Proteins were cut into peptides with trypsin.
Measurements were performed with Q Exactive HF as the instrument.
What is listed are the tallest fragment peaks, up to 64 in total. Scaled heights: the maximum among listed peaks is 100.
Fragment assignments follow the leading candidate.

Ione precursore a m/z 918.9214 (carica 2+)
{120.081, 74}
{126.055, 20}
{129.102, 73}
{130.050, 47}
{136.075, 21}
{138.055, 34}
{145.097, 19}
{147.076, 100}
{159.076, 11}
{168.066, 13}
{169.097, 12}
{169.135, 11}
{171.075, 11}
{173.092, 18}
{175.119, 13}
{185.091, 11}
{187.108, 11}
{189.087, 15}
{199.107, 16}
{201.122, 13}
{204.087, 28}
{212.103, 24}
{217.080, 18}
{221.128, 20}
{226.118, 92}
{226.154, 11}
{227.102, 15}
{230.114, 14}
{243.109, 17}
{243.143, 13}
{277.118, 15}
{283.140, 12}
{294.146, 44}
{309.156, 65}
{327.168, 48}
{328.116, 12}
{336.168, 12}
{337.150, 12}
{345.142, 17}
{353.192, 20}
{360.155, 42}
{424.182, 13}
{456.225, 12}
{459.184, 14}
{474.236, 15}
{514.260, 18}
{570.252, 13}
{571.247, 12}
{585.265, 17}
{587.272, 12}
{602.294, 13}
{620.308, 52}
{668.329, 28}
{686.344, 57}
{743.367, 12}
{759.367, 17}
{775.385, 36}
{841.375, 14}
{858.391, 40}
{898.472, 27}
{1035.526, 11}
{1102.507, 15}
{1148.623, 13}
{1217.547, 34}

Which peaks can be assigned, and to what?
y1	147.076
y2	294.146
y5	620.308
b2	217.080
b3	345.142
b4	459.184
b5	587.272
b6	686.344
b7	743.367
b8	858.391
b10	1102.507
b11	1217.547
y1-NH3	130.050
y2-NH3	277.118
y5-H2O	602.294
b3-NH3	328.116
b5-NH3	570.252
b6-H2O	668.329
b8-NH3	841.375
a2	189.087
int QT-H2O	212.103
int PQ	226.118
int QT	230.114
int QN	243.109
int NK	243.143
int PQT-H2O	309.156
int PQT	327.168
int DPF	360.155
int PQTF	474.236
int PFDPQ	585.265
imm. F	120.081

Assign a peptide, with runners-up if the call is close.
SEQNKVGDPFDPQTFQ
Probability: 99%
Also possible: none close

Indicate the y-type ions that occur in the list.
y1, y2 and y5.

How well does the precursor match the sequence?
The deviation from the calculated m/z of 918.9236 is -2.4 ppm.